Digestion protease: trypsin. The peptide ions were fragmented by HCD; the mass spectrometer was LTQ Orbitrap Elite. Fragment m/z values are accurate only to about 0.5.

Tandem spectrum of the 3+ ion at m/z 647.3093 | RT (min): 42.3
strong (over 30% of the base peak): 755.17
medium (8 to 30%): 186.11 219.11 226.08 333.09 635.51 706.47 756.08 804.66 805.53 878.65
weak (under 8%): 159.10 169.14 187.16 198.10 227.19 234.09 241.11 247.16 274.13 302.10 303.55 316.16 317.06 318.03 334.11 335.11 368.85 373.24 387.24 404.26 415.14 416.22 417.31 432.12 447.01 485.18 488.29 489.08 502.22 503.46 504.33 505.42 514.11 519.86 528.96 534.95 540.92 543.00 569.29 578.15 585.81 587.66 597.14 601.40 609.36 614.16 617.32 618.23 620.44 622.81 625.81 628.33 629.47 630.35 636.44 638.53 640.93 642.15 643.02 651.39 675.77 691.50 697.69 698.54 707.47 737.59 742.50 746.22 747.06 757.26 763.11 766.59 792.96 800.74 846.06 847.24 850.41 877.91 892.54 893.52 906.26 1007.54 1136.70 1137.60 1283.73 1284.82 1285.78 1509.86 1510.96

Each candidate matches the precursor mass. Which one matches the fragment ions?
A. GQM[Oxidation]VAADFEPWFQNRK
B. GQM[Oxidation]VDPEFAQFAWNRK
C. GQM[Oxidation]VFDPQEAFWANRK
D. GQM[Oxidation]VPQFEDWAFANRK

Best fit: D
A count of matched b and y ions gives 11 for A, 10 for B, 11 for C and 20 for D.

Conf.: 99%
What each peak is: 417.31: y3; 488.29: y4; 635.51: y5; 706.47: y6; 892.54: y7; 1007.54: y8; 1136.70: y9; 1283.73: y10; 755.17: y12²⁺; 804.66: y13²⁺; 186.11: b2; 333.09: b3; 432.12: b4; 169.14: b2-NH3; 316.16: b3-NH3; 159.10: imm(W); 636.44: y5 iso1; 707.47: y6 iso1; 893.52: y7 iso1